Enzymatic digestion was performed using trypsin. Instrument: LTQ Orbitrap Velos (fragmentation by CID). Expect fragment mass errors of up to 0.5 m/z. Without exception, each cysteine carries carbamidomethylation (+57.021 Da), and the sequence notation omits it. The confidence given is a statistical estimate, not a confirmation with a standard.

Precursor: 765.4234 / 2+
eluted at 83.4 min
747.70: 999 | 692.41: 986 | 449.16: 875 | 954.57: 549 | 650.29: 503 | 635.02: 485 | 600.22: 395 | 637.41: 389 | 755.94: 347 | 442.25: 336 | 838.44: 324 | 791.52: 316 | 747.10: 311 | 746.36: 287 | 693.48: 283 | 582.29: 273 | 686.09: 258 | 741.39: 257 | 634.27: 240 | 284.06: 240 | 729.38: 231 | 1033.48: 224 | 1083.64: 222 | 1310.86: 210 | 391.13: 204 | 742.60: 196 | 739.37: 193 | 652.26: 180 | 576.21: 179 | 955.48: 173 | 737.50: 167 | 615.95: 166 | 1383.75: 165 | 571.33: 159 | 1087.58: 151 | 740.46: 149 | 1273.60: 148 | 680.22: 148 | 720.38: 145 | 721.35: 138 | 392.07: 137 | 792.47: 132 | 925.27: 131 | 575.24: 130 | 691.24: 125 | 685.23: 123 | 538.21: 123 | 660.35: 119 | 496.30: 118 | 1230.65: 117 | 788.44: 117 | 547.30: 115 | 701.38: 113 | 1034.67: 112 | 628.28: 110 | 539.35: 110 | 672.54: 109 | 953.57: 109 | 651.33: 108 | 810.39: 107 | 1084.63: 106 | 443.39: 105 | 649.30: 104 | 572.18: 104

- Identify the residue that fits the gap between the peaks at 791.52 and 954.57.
  The spacing of 163.05 matches tyrosine (Y), whose residue mass is 163.06.

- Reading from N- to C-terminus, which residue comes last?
  Lysine, i.e. K.

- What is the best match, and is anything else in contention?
  GLEFEYVPVHLVK
Assignment confidence: 0.99

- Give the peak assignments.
  496.30: y4 | 692.41: y6 +PV | 791.52: y7 +V | 954.57: y8 +Y | 1083.64: y9 +E | 1230.65: y10 +F | 615.95: y10^2 | 576.21: b5 | 739.37: b6 +Y | 838.44: b7 +V | 1383.75: b12 | 810.39: a7 | 755.94: p-H2O^2 | 693.48: y6 13C | 792.47: y7 13C | 955.48: y8 13C | 1084.63: y9 13C

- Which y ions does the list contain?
  y4, y6, y7, y8, y9 and y10.

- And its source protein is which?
  Maleylacetoacetate isomerase (maiA, Q1CYQ1), residues 26 to 38.